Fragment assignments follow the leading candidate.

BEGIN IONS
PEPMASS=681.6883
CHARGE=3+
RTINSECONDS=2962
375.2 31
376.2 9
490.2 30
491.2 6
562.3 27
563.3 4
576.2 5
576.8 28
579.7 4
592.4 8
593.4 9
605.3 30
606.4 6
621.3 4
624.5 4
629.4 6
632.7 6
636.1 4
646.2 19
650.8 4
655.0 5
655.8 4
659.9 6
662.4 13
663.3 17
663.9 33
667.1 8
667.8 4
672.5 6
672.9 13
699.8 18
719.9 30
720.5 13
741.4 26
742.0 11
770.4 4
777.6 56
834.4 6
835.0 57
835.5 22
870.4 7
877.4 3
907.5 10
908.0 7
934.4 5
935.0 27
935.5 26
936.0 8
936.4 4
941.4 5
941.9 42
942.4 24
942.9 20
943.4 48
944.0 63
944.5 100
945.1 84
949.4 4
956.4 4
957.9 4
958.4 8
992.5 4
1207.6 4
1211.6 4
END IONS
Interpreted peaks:
375.2,y3
490.2,y4
491.2,y4+i
562.3,b3
563.3,b3+i
576.8,y7^2
605.3,y5
606.4,y5+i
662.4,b7^2
719.9,b8^2
741.4,y10^2
777.6,b9^2
834.4,y12^2
870.4,b11^2
935.0,b12^2
Top hit: [+304.2071]-AADDLTK[+304.2071]DDDAER
Assignment confidence: high
PTMs: a TMTpro tag on the N-terminus and a TMTpro tag on K7 | Molecular formula: C72[13C]14H141N19[15N]4O33 | Calculated mass: 2042.0413 Da | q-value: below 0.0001 | Protein match: Putative secreted protein (KY5_6592c, A0A291QIJ2) | Observed mass: 2042.043 Da | Stretches of unproven order: A2-D3, D4-T6

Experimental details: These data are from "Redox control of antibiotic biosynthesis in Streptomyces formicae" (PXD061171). The origin of the sample is Streptomyces formicae. Sample conditions: material: whole-cell biomass; medium: SFM agar; time: 5 days growth. The sample was digested using trypsin. The fragmentation method was CID, and the measurements were made on Orbitrap Eclipse. Low-resolution MS/MS; allow 0.5 m/z on fragment masses.